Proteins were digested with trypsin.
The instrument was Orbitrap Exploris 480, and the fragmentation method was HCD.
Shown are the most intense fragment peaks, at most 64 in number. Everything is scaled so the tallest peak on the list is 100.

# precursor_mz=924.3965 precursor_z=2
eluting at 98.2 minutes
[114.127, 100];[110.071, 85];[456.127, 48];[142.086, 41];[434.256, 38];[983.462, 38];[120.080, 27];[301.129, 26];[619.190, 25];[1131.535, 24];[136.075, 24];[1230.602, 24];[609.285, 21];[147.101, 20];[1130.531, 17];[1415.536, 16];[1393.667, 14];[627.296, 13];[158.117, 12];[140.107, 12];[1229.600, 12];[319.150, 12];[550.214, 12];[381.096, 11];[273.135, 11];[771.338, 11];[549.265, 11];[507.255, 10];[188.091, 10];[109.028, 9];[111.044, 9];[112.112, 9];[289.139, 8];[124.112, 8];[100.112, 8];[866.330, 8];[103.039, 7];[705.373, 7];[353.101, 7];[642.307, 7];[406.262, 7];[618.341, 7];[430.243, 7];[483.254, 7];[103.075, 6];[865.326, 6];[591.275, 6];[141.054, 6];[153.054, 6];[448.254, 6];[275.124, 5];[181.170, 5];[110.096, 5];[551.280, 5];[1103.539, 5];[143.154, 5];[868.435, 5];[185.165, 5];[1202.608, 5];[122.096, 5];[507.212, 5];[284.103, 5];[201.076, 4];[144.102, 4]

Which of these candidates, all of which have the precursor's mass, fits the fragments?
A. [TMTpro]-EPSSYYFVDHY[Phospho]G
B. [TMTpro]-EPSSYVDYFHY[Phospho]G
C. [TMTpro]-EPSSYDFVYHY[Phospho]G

Choice C, [TMTpro]-EPSSYDFVYHY[Phospho]G. A count of matched b and y ions gives 5 for A, 5 for B and 10 for C.

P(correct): 98%
Fragment ions: 110.071 -> H immonium, 120.080 -> F immonium, 136.075 -> Y immonium, 406.262 -> a1, 434.256 -> b1, 456.127 -> y3, 550.214 -> int PSSYD, 618.341 -> b3, 619.190 -> y4, 705.373 -> b4, 865.326 -> y6, 868.435 -> b5, 983.462 -> b6, 1130.531 -> b7, 1229.600 -> b8